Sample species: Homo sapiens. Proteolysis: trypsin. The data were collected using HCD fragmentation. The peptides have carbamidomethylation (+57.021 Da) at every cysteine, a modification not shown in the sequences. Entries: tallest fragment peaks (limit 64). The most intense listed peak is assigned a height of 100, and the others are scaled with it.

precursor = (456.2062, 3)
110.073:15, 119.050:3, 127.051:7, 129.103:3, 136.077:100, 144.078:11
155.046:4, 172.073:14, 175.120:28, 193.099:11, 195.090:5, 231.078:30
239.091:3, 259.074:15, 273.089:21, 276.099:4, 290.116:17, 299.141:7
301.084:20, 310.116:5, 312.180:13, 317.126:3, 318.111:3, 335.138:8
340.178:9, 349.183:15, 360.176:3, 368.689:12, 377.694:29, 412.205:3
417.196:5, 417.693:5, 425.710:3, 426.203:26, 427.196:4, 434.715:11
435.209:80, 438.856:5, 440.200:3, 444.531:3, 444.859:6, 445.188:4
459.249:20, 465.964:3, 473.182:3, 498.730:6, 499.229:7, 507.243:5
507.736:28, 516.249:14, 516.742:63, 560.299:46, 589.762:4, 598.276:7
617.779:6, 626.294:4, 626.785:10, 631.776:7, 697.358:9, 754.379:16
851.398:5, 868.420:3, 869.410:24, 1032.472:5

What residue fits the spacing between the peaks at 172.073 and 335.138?
Difference 163.065, in line with tyrosine (Y) (residue mass 163.063).

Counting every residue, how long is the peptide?
Peptide length = 11 residues.

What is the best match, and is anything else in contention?
* NGYYN(deam)GHTFHR [99%]

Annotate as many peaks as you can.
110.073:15 [imm. H], 119.050:3 [?], 127.051:7 [?], 129.103:3 [?], 136.077:100 [imm. Y], 144.078:11 [a2]
155.046:4 [b2-NH3], 172.073:14 [b2], 175.120:28 [y1], 193.099:11 [?], 195.090:5 [GH internal], 231.078:30 [?]
239.091:3 [?], 259.074:15 [?], 273.089:21 [?], 276.099:4 [?], 290.116:17 [?], 299.141:7 [?]
301.084:20 [?], 310.116:5 [N(deam)GH internal], 312.180:13 [y2], 317.126:3 [b3-H2O], 318.111:3 [b3-NH3], 335.138:8 [b3]
340.178:9 [y5-H2O²⁺], 349.183:15 [y5²⁺], 360.176:3 [?], 368.689:12 [y6-H2O²⁺], 377.694:29 [y6²⁺], 412.205:3 [?]
417.196:5 [?], 417.693:5 [?], 425.710:3 [?], 426.203:26 [y7-H2O²⁺], 427.196:4 [?], 434.715:11 [?]
435.209:80 [y7²⁺], 438.856:5 [?], 440.200:3 [?], 444.531:3 [?], 444.859:6 [?], 445.188:4 [?]
459.249:20 [y3], 465.964:3 [?], 473.182:3 [YN(deam)GH internal], 498.730:6 [?], 499.229:7 [?], 507.243:5 [?]
507.736:28 [y8-H2O²⁺], 516.249:14 [?], 516.742:63 [y8²⁺], 560.299:46 [y4], 589.762:4 [y9-NH3²⁺], 598.276:7 [y9²⁺]
617.779:6 [y10-H2O²⁺], 626.294:4 [?], 626.785:10 [y10²⁺], 631.776:7 [?], 697.358:9 [y5], 754.379:16 [y6]
851.398:5 [y7-H2O], 868.420:3 [?], 869.410:24 [y7], 1032.472:5 [y8]

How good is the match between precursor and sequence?
Taking 456.2023 as the calculated m/z, the error equals +8.6 ppm.

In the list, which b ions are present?
b2 and b3.

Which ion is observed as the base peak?
The identity of the m/z 136.077 peak is imm. Y: the immonium ion of tyrosine.

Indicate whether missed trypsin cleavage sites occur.
No site was missed.